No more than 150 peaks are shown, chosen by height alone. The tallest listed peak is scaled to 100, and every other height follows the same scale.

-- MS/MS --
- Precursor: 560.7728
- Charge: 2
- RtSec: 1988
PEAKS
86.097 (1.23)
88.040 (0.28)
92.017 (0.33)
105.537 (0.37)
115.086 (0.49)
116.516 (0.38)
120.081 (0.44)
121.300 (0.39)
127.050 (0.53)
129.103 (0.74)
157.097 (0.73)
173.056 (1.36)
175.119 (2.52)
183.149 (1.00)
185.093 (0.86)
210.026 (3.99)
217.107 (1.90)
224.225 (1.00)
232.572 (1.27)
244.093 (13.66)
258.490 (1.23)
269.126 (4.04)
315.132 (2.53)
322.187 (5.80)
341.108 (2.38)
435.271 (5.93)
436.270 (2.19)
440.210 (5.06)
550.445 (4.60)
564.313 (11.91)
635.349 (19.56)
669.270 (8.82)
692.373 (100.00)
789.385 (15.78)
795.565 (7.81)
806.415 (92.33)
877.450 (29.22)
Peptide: GDAANGAELFR (0.99)
Theoretical neutral mass: 1119.5309 Da
Intensity explained: 86%
Cleavages seen: 9 of 10
Source protein: Cytochrome bc1 complex cytochrome c subunit (qcrC, A0AAI8ZIN2)
Protein's organism: Clavibacter nebraskensis
Precursor neutral mass: 1119.531 Da
Order taken from the database: G1-D2
Peak identities:
86.097	immonium L/I
88.040	immonium D
120.081	immonium F
173.056	b2
175.119	y1
244.093	b3
315.132	b4
322.187	y2
435.271	y3
564.313	y4
635.349	y5
692.373	y6
789.385	y7-NH3
806.415	y7
877.450	y8

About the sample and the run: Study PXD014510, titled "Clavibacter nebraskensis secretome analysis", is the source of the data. The sample was taken from Clavibacter nebraskensis NCPPB 2581. Secretomes of a highly aggressive and a weakly aggressive Clavibacter nebraskensis strain were compared after growth in host (corn) and non-host (tomato) xylem sap. The design crosses two strains with two xylem sap media, with biological replicates, analysed by bottom-up proteomics. Digest: trypsin. The spectra were recorded on Q Exactive.